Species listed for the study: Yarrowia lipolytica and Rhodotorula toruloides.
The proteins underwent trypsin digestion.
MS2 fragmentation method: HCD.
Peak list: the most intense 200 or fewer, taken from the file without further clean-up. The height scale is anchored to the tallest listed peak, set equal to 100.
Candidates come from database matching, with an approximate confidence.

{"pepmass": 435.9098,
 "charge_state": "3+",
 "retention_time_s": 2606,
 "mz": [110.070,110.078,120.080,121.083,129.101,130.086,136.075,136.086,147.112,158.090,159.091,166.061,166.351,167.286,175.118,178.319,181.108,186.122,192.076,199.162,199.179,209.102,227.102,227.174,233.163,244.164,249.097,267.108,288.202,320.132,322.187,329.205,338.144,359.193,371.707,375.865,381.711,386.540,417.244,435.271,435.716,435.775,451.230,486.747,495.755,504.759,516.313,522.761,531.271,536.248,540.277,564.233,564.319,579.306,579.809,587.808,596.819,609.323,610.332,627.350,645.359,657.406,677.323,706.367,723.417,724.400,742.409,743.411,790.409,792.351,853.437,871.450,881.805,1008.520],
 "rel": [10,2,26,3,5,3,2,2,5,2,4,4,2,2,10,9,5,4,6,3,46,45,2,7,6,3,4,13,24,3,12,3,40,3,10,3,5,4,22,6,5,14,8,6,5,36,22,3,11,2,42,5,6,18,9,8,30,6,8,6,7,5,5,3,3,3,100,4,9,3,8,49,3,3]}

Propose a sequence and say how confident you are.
{"LIAHEPEVELR": "99%"}

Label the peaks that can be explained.
immonium H 110.070; y1-17 158.090; y1 175.118; AH-28 internal 181.108; a2 199.179; AH internal 209.102; EP internal 227.102; b2 227.174; HE-18 internal 249.097; HE internal 267.108; y2 288.202; AHE-18 internal 320.132; IAH internal 322.187; AHE internal 338.144; y6(2+) 371.707; y3 417.244; IAHE internal 451.230; y8-18(2+) 495.755; y8(2+) 504.759; y4 516.313; y9-18(2+) 531.271; y9(2+) 540.277; b5 564.319; y10-18(2+) 587.808; y10(2+) 596.819; y5-18 627.350; y5 645.359; y6-18 724.400; y6 742.409; y6 13C 743.411; b7 790.409; y7-18 853.437; y7 871.450; y8 1008.520

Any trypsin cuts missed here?
No.

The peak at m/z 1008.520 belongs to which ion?
m/z 1008.520 is labelled y8, which refers to the last 8 residues (HEPEVELR), charge 1+.

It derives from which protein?
Cohesin-associated protein Pds5 (AAT19DRAFT_9437, A0A2T0A261, Rhodotorula toruloides), residues 1062 to 1072 (shared; other genes: 1).